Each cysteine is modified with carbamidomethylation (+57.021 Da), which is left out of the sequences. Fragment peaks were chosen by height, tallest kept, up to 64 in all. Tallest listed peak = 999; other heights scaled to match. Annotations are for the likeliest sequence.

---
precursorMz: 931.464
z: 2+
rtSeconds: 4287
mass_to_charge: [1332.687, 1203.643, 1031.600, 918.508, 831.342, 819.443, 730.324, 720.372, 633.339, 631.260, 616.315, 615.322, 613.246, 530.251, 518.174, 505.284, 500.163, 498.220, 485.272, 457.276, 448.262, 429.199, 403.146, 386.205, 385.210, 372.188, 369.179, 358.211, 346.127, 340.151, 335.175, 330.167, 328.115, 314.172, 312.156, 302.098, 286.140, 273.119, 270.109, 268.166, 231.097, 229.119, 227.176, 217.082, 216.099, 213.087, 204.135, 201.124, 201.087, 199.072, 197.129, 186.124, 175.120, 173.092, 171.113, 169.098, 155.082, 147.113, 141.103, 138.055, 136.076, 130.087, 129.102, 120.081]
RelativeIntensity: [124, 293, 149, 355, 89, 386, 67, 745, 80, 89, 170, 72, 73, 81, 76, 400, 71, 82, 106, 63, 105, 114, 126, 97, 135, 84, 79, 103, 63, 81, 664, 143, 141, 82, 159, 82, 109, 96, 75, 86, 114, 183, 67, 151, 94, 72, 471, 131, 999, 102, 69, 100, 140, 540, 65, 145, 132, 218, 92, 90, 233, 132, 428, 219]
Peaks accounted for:
129.102 → y(1)-H2O
130.087 → y(1)-NH3
147.113 → y(1)
171.113 → internal GI
173.092 → a(2)
186.124 → y(2)-H2O
199.072 → internal DT-H2O
201.087 → b(2)
201.124 → internal LD-CO
204.135 → y(2)
213.087 → internal TE-H2O
216.099 → internal SQ
217.082 → internal DT
229.119 → internal LD
231.097 → internal TE
273.119 → internal SQG
286.140 → internal GDI
302.098 → internal EGD
312.156 → internal LDT-H2O
314.172 → b(3)
328.115 → internal DTE-H2O
330.167 → internal LDT
335.175 → y(3)
346.127 → internal DTE
372.188 → internal VSQG
385.210 → internal GDIV
386.205 → internal SQGI
403.146 → internal DTEG
429.199 → b(4)
448.262 → y(4)
505.284 → y(5)
530.251 → b(5)
616.315 → y(6)-NH3
633.339 → y(6)
720.372 → y(7)
819.443 → y(8)
831.342 → b(8)
918.508 → y(9)
1031.600 → y(10)
1203.643 → y(12)
1332.687 → y(13)
Candidates: {"AELDTEGDIVVSQGIMGK": 0.99}
Modified residues: none
Explained intensity: 79%
Bonds covered: 15 of 17
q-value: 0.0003
Source protein: RNA-binding protein KhpB N-terminal domain-containing protein (TDE_2682, Q73J93)
Stretches of unproven order: A1-E2, G7-D8

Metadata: The sample is from Treponema denticola ATCC 35405. Sample details: strain: ATCC 35405. Digestion: trypsin. Acquisition details: instrument Q Exactive, fragmentation HCD.